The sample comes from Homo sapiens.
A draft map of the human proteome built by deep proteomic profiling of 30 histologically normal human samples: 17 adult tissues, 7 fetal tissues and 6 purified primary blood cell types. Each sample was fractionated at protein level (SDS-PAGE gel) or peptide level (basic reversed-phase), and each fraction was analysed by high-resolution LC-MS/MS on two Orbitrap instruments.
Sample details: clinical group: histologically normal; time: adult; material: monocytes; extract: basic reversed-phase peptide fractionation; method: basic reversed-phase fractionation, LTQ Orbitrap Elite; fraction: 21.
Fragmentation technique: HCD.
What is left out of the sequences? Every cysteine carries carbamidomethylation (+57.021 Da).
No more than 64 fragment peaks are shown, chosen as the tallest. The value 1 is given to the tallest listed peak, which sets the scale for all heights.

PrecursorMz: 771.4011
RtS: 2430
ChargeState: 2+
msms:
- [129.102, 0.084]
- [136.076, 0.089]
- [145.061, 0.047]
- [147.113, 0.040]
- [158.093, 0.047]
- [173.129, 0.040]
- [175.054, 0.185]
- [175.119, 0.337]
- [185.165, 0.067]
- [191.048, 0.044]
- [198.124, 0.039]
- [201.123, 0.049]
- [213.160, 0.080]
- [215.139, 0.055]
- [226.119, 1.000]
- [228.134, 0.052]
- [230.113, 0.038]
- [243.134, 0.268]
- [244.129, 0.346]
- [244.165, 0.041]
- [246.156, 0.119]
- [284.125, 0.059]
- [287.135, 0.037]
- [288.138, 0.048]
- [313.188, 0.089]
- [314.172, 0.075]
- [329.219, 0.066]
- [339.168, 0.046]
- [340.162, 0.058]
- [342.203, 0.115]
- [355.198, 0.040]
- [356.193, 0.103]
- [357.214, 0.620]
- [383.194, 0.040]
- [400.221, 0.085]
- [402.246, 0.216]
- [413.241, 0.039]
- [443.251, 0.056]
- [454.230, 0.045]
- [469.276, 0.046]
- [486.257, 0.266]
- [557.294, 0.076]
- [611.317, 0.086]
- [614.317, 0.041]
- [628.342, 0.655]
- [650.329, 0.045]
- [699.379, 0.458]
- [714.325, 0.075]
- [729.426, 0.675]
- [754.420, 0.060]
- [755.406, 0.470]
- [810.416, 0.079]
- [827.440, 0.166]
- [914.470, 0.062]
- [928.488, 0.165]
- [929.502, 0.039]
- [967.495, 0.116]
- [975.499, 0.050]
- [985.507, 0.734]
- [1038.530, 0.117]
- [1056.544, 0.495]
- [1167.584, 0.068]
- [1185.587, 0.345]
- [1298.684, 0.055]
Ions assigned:
  175.119 y1 +R
  246.156 y2 +A
  402.246 y4 +GV
  628.342 y6 +PE
  699.379 y7 +A
  827.440 y8 +Q
  928.488 y9 +T
  985.507 y10 +G
  1056.544 y11 +A
  1185.587 y12 +E
  145.061 b1 +[Carbamyl]-T
  244.129 b2 +V
  357.214 b3 +L
  486.257 b4 +E
  557.294 b5 +A
  614.317 b6 +G
  158.093 y1-17
  611.317 y6-17
  810.416 y8-17
  967.495 y10-18
  1038.530 y11-18
  1167.584 y12-18
  226.119 b2-18
  329.219 a3
  185.165 VL-28 internal
  213.160 VL internal
  215.139 LE-28 internal
  228.134 GVA internal
  230.113 TQ internal
  243.134 LE internal
  284.125 PEG internal
  287.135 GTQ internal
  314.172 LEA internal
  342.203 VLE internal
  383.194 PEGV internal
  413.241 VLEA internal
  454.230 PEGVA internal
What it could be:
- [Carbamyl]-TVLEAGTQAPEGVAR (confidence 0.99)
Calculated mass: 1540.7845 Da; Share of listed intensity explained: 74%; Bond coverage: 12 of 14; Source protein: CDK5 regulatory subunit-associated protein 3 (CDK5RAP3, Q96JB5); Position in protein: 322-336; Species: Homo sapiens; Measured neutral mass: 1540.788 Da